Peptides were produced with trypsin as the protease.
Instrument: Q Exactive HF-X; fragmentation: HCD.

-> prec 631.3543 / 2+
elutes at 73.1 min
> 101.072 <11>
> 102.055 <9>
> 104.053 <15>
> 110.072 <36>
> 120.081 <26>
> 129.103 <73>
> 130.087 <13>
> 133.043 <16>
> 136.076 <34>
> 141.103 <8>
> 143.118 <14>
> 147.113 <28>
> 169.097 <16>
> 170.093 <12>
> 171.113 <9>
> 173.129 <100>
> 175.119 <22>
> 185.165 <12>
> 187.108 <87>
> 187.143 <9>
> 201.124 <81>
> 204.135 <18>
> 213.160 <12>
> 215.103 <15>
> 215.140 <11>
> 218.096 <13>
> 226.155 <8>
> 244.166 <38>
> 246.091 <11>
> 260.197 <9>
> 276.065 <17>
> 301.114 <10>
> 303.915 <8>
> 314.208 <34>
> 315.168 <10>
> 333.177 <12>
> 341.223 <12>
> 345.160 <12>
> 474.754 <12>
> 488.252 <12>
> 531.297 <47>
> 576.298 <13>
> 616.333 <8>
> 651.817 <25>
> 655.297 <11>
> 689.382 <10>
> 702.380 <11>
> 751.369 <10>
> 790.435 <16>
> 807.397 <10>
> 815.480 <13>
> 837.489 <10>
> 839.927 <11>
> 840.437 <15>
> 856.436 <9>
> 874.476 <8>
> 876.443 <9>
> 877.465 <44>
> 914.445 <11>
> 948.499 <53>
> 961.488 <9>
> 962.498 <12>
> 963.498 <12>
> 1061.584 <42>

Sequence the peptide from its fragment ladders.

In neutral form, the 2+ precursor at m/z 631.3543 has a mass of 1260.694 Da.

The y ladder begins at 19.018 (water plus a proton) and is read from the C-terminus:
y1 147.113: +128.095 = K
y2 204.135: +57.022 = G
y3 333.177: +129.042 = E
y5 576.298: +243.121 = possibly D + K, or R + S (order not shown)
y6 689.382: +113.084 = L/I
y7 790.435: +101.053 = T
y8 877.465: +87.030 = S
y9 948.499: +71.034 = A
y10 1061.584: +113.085 = L/I
From the end of the y ladder to the whole peptide (MH+): 200.12 = possibly L/I + S, or T + V (order not shown)

The b-ion series, read from the N-terminus, with a start of 1.007 (one proton):
b2 201.124: +200.117 = possibly L/I + S, or T + V (order not shown)
b3 314.208: +113.084 = L/I

Together the steps give (200.117 Da)LASTL(243.121 Da)EGK, with each open stretch written as its mass. Any L could be I.

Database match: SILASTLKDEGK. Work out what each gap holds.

SI accounts for the 200.117 gap (calc. 200.116).
KD accounts for the 243.121 gap (calc. 243.122).
Total: 1260.693 Da calculated, 1260.694 Da from the precursor.

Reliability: 0.99
Peak annotations: {"147.11": "y1", "204.14": "y2", "333.18": "y3", "576.30": "y5", "689.38": "y6", "790.44": "y7", "877.47": "y8", "948.50": "y9", "474.75": "y9^2", "1061.58": "y10", "531.30": "y10^2", "201.12": "b2", "314.21": "b3", "129.10": "y1-18", "130.09": "y1-17", "187.11": "y2-17", "315.17": "y3-18", "173.13": "a2", "187.14": "int TL-28", "215.14": "int TL", "102.06": "imm E"}